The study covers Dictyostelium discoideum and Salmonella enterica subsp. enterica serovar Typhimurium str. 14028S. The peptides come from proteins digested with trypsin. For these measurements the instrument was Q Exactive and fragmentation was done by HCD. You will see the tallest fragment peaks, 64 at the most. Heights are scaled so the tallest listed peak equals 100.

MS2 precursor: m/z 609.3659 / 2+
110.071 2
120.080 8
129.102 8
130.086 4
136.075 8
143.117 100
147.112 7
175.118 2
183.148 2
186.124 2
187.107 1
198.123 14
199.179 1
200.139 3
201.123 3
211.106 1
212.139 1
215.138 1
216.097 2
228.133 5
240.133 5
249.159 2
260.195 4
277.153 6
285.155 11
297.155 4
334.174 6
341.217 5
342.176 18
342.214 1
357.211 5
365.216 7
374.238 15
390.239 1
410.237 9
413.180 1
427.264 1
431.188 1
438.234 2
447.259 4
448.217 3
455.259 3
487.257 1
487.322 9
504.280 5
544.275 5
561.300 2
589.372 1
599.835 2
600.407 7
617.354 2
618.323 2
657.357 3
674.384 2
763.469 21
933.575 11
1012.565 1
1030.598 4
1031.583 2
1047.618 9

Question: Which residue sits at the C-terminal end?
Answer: K = lysine.

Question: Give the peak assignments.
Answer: 147.112 y1 +K, 260.195 y2 +I, 374.238 y3 +N, 487.322 y4 +I, 600.407 y5 +L, 763.469 y6 +Y, 933.575 y8 +GI, 1047.618 y9 +N, 285.155 b2 +[+57.0215]-IN, 342.176 b3 +G, 455.259 b4 +I, 618.323 b5 +Y, 129.102 y1-H2O, 130.086 y1-NH3, 357.211 y3-NH3, 1030.598 y9-NH3, 438.234 b4-NH3, 143.117 a1, 427.264 a4, 200.139 int IN-CO, 228.133 int IN, 249.159 int IY-CO, 277.153 int IY, 334.174 int GIY, 341.217 int LIN, 390.239 int IYL, 447.259 int GIYL, 448.217 int NGIY, 504.280 int YLIN, 136.075 Y immonium

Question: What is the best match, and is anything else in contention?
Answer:
  [+57.0215]-INGIYLINIK: 90%

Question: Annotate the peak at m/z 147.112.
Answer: Ion: y1. m/z: 147.112. Corresponds to the last residue (K), charge 1+.

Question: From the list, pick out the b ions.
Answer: b2, b3, b4 and b5.

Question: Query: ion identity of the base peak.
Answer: m/z 143.117 represents a1, namely the first residue (I), charge 1+, minus CO.

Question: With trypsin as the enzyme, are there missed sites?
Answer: It has none.